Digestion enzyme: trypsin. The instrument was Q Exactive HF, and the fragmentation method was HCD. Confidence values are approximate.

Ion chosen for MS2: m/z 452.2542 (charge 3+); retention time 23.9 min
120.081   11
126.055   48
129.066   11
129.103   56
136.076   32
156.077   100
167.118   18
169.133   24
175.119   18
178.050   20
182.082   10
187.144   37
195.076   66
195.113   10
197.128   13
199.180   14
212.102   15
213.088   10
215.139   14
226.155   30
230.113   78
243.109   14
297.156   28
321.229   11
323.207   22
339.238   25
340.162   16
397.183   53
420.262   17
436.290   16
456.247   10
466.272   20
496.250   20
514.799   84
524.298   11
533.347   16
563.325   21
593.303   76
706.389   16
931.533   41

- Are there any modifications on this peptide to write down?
  No reportable modification.

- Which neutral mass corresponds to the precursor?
  Neutral mass = 3 × (m/z − 1.00728) = 1353.741 Da.

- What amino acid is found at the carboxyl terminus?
  Histidine (H)

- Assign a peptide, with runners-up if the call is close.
  * TQPPPKLPVGPSH | 99%

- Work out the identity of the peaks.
  156.077 = y1, 243.109 = y2, 340.162 = y3, 397.183 = y4, 496.250 = y5, 593.303 = y6, 297.156 = y6++, 706.389 = y7, 931.533 = y9, 466.272 = y9++, 514.799 = y10++, 563.325 = y11++, 230.113 = b2, 212.102 = b2-H2O, 213.088 = b2-NH3, 167.118 = int PP-CO, 169.133 = int PV-CO, 195.113 = int PP, 197.128 = int PV, 226.155 = int PK, 323.207 = int PPK, 339.238 = int PKL, 420.262 = int PPPK, 436.290 = int PPKL, 533.347 = int PPPKL